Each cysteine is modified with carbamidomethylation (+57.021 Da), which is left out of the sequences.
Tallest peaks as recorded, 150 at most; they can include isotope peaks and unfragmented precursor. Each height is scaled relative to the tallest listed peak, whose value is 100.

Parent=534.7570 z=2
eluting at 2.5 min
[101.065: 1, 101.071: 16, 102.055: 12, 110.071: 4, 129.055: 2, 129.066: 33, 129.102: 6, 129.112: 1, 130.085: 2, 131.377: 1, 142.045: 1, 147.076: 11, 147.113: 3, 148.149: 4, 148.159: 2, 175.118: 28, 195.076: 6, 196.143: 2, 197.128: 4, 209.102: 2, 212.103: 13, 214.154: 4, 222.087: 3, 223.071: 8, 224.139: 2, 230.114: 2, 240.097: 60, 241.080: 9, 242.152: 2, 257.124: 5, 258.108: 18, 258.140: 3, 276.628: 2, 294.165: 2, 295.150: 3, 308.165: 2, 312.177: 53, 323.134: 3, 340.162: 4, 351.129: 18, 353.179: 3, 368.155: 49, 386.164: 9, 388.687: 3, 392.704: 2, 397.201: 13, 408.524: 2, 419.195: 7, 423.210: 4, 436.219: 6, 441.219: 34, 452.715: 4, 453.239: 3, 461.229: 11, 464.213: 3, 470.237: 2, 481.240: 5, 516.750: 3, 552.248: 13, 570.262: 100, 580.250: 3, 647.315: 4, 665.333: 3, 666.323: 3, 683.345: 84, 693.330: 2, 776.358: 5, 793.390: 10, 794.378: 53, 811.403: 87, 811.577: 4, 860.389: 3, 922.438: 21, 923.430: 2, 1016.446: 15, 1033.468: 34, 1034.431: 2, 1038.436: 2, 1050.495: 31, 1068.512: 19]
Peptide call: EQQIEEHR
Probability: 99%
Calculated mass: 1067.4996 Da
Intensity explained: 71%
Backbone bonds with an ion: 7 of 7
Assignments:
101.071,Q immonium
102.055,a(1)
110.071,H immonium
129.112,R immonium
175.118,y(1)
214.154,QI-CO internal
230.114,a(2)
240.097,b(2)-H2O
241.080,b(2)-NH3
242.152,QI internal
257.124,QQ internal
258.108,b(2)
276.628,y(4)-H2O++
294.165,y(2)-H2O
295.150,y(2)-NH3
312.177,y(2)
368.155,b(3)-H2O
386.164,b(3)
397.201,y(6)-H2O++
423.210,y(3)-H2O
441.219,y(3)
461.229,y(7)-H2O++
470.237,y(7)++
481.240,b(4)-H2O
552.248,y(4)-H2O
570.262,y(4)
665.333,y(5)-H2O
666.323,y(5)-NH3
683.345,y(5)
793.390,y(6)-H2O
794.378,y(6)-NH3
811.403,y(6)
922.438,y(7)-NH3

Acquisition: The sample: material: cells. Peptides were generated by digestion with trypsin. Measurements were performed with Orbitrap Fusion Lumos as the instrument.